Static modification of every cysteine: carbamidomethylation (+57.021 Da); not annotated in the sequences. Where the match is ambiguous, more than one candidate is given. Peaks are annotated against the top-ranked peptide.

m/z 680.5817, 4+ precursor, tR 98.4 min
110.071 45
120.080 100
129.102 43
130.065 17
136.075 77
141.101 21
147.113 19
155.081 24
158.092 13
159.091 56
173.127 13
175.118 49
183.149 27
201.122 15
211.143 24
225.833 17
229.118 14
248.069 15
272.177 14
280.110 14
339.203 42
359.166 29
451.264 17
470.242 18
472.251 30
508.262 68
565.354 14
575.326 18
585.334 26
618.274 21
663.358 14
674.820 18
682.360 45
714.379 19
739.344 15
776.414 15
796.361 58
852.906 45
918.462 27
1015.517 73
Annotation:
120.080,Imm-F
155.081,internal PG
158.092,y1-NH3
173.127,internal LS-CO
175.118,y1
183.149,internal LP-CO
201.122,internal LS
211.143,internal LP
359.166,y3
472.251,y4
508.262,y9++
585.334,y5
618.274,b12++
674.820,b13++
714.379,y6
739.344,b14++
796.361,b15++
852.906,b16++
918.462,y8
1015.517,y9
Candidates:
1. GKEDGKDSEFAAIENLPGFELLSD[Dehydrated]R	0.25
2. GKEDGKDSEFAAIENLPGFELLS[Dehydrated]DR	0.15
Positional isomers that this scan does not fully resolve.

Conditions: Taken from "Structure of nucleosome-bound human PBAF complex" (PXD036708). Material from Homo sapiens was analysed. Recorded for this sample: strain: Expi293F; material: purified recombinant PBAF complex bound to acetylated nucleosome; treatment: DSS cross-linking with ADP-BeF3. The digestion used trypsin. Instrument: Q Exactive, HCD.